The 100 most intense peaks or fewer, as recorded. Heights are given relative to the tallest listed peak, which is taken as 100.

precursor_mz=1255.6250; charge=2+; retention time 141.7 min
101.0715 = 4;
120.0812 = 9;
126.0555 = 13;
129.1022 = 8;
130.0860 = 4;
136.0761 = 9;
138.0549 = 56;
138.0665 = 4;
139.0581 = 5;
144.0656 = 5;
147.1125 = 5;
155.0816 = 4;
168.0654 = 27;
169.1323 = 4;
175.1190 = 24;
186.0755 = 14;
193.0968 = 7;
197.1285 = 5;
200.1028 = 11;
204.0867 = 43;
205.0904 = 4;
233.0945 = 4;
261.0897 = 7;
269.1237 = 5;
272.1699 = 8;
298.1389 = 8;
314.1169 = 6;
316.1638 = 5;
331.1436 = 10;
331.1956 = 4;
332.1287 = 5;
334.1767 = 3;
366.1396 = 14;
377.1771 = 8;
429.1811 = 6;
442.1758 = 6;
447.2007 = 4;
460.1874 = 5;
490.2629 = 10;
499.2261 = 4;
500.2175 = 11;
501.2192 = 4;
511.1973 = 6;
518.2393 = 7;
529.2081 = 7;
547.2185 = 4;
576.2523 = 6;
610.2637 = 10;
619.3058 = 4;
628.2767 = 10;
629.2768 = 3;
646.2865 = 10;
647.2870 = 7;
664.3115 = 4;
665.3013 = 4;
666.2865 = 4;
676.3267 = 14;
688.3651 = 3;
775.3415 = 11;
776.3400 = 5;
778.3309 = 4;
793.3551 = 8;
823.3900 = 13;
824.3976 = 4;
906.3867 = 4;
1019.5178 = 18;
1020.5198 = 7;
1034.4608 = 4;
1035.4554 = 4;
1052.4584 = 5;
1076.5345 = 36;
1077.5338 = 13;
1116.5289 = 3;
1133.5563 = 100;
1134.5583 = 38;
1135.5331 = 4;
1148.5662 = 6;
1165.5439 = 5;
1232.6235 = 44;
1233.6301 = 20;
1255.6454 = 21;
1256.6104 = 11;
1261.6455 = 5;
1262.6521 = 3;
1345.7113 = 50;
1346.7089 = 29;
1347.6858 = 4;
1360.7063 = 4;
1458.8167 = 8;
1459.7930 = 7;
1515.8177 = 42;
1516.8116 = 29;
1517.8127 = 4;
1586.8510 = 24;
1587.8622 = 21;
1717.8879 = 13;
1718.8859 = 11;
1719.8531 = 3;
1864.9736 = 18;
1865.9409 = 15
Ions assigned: 175.12 y1 +R, 377.18 y3 +SD, 490.26 y4 +L, 619.31 y5 +E, 676.33 y6 +G, 823.39 y7 +F, 1019.52 y9 +PV, 1076.53 y10 +G, 1133.56 y11 +G, 1232.62 y12 +V, 1345.71 y13 +L, 1458.82 y14 +I, 1515.82 y15 +G, 1586.85 y16 +A, 1717.89 y17 +M, 1864.97 y18 +F, 261.09 b2 +EM, 332.13 b3 +A, 460.19 b4 +Q, 547.22 b5 +S, 646.29 b6 +V, 793.36 b7 +F, 1052.46 b10 +MAG, 1165.54 b11 +I, 1116.53 y11-NH3, 314.12 b3-H2O, 442.18 b4-H2O, 529.21 b5-H2O, 628.28 b6-H2O, 775.34 b7-H2O, 906.39 b8-H2O, 1034.46 b10-H2O, 233.09 a2, 155.08 int(GP), 169.13 int(PV-CO), 197.13 int(PV), 200.10 int(AQ), 316.16 int(SVF-H2O), 331.14 int(MAQ), 334.18 int(SVF), 101.07 immonium Q, 120.08 immonium F, 629.28 b6-H2O iso1, 647.29 b6 iso1, 776.34 b7-H2O iso1, 824.40 y7 iso1, 1020.52 y9 iso1, 1035.46 b10-H2O iso1, 1077.53 y10 iso1, 1134.56 y11 iso1, 1233.63 y12 iso1, 1346.71 y13 iso1, 1516.81 y15 iso1, 1517.81 y15 iso2, 1587.86 y16 iso1, 1718.89 y17 iso1
Interpretation: EMAQSVFMAGILVGGPVFGELSDR
ID confidence: confident, 99%
Modified residues: none
Formula: C111H176N28O34S2
Precursor error: +0.4 ppm
Intensity explained: 66%
Cleavages seen: 20 of 23
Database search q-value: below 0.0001
Protein match: Organic anion transporter 3 (Slc22a8, O88909)
Residues: 123-146
Organism: Mus musculus
Precursor neutral mass: 2509.235 Da
Residues whose order the peaks leave open: E1-M2, P16-V17, S22-D23

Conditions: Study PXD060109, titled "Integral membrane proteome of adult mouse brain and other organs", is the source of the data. The sample was prepared from Mus musculus. Experimental condition: genotype: wild type; material: kidney; extract: integral membrane fraction (carbonate-extracted); time: adult. Digestion was done with trypsin.